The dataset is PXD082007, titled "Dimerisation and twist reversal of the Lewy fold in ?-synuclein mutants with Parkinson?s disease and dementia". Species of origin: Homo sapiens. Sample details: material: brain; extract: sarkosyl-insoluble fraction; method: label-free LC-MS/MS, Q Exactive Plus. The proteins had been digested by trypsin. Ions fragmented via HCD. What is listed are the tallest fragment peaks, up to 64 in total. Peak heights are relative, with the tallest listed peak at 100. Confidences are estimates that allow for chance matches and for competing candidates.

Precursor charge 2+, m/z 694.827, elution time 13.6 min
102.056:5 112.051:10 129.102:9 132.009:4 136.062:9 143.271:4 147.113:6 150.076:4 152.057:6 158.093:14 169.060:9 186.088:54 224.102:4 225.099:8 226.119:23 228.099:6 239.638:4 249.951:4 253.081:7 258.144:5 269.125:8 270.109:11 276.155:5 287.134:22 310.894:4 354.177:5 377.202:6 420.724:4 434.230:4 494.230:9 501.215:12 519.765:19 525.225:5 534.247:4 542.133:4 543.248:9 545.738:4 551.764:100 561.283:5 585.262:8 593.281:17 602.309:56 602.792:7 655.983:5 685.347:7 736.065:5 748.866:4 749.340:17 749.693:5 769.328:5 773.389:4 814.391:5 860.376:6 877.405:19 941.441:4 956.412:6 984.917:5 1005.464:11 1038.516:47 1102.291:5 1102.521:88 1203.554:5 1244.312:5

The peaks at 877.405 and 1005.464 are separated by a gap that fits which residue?
For a gap of 128.059, the match is glutamine (Q), with residue mass 128.059.

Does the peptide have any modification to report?
The answer is yes: oxidation on M7.

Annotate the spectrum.
147.113 y1 +K, 276.155 y2 +E, 377.202 y3 +T, 602.309 y5 +PQ, 749.340 y6 +M(ox), 877.405 y7 +Q, 1005.464 y8 +Q, 1102.521 y9 +P, 551.764 y9^2, 1203.554 y10 +T, 186.088 b2 +NA, 287.134 b3 +T, 129.102 y1-H2O, 258.144 y2-H2O, 685.347 y6-CH4SO, 860.376 y7-NH3, 1038.516 y9-CH4SO, 519.765 y9-CH4SO^2, 543.248 y9-NH3^2, 593.281 y10-H2O^2, 169.060 b2-NH3, 269.125 b3-H2O, 270.109 b3-NH3, 494.230 b5-H2O, 769.328 b7-H2O, 158.093 a2, 226.119 internal PQ, 354.177 internal PQQ, 501.215 internal PQQM(ox), 102.056 Imm-E

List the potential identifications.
{"NATPQQM(ox)PQTEK": "99%"}

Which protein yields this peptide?
Presequence protease, mitochondrial (PITRM1, Q5JRX3), residues 783 to 794.